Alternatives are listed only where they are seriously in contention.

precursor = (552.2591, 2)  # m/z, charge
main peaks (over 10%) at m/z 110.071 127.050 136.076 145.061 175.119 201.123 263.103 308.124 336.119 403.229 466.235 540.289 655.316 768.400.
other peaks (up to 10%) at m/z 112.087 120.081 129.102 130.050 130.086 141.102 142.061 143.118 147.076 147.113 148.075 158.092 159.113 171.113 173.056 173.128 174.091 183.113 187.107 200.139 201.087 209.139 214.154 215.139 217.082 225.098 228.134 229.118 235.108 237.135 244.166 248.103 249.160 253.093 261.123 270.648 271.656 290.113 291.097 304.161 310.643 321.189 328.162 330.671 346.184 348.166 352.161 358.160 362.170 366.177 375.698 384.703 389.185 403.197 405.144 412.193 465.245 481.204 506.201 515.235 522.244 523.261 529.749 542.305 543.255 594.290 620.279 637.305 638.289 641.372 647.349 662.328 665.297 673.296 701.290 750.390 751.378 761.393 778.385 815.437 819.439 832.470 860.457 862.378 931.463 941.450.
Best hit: (cam)-DYIDHVER (likely); alternatively D(cam)YIDHVER (unlikely)
Source protein: S-arrestin (SAG, P08168) | Location: 30-37 | Neutral mass: 1102.504 Da
Ion assignments under the best match: 110.071 is immonium H, 112.087 is immonium R-NH3, 136.076 is immonium Y, 145.061 is a1, 158.092 is y1-NH3, 173.056 is b1, 175.119 is y1, 201.123 is internal ID-CO, 209.139 is internal HV-CO, 225.098 is internal DH-CO, 229.118 is internal ID, 237.135 is internal HV, 253.093 is internal DH, 270.648 is y4²⁺, 304.161 is y2, 308.124 is a2, 328.162 is y5²⁺, 336.119 is b2, 352.161 is internal DHV, 366.177 is internal IDH, 375.698 is y6-H2O²⁺, 384.703 is y6²⁺, 403.229 is y3, 465.245 is internal IDHV, 466.235 is y7²⁺, 481.204 is internal DHVE, 523.261 is y4-NH3, 540.289 is y4, 543.255 is precursor-H2O²⁺, 637.305 is y5-H2O, 638.289 is y5-NH3, 655.316 is y5, 673.296 is a5, 701.290 is b5, 750.390 is y6-H2O, 751.378 is y6-NH3, 768.400 is y6, 931.463 is y7

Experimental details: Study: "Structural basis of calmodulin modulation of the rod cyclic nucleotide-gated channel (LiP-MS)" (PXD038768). Sample source (organism): Bos taurus. Experimental condition: material: rod outer segment membranes. The sample was digested using trypsin. Fragment spectra were generated by HCD and measured on Orbitrap Exploris 480.